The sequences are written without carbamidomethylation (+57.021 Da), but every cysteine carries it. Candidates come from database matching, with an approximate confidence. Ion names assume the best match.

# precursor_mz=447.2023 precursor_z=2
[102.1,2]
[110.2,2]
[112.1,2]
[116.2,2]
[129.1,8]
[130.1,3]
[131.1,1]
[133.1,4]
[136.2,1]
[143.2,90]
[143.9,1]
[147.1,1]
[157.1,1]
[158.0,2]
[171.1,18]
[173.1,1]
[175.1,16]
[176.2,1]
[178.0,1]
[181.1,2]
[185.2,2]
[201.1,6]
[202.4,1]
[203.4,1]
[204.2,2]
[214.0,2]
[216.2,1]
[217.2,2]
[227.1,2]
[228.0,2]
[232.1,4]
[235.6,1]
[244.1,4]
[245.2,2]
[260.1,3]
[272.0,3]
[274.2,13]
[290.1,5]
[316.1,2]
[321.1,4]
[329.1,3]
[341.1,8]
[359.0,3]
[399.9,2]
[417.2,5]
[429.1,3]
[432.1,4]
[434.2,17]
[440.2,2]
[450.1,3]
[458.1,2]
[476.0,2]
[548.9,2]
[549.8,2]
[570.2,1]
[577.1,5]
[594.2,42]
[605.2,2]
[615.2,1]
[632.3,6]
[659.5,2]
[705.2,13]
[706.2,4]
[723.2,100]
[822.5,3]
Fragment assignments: 143.2 a2, 171.1 b2, 175.1 y1, 274.2 y2, 417.2 y3-NH3, 432.1 a4, 434.2 y3, 594.2 y4, 705.2 y5-H2O, 706.2 y5-H2O 13C, 723.2 y5, 822.5 y6
Candidate: AVECCVR, 0.99
Monoisotopic mass: 892.3895 Da; Precursor mass error: +0.6 ppm; Share of listed intensity explained: 70%; Backbone bonds with an ion: 6 of 6; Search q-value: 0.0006; Observed mass: 892.390 Da; Order not fixed by the main ion series: none

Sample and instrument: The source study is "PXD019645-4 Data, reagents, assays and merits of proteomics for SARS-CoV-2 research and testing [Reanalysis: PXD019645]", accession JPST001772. Peptides were generated by digestion with trypsin. Instrument of acquisition: Orbitrap Fusion Lumos. Expect fragment mass errors of up to 0.5 m/z.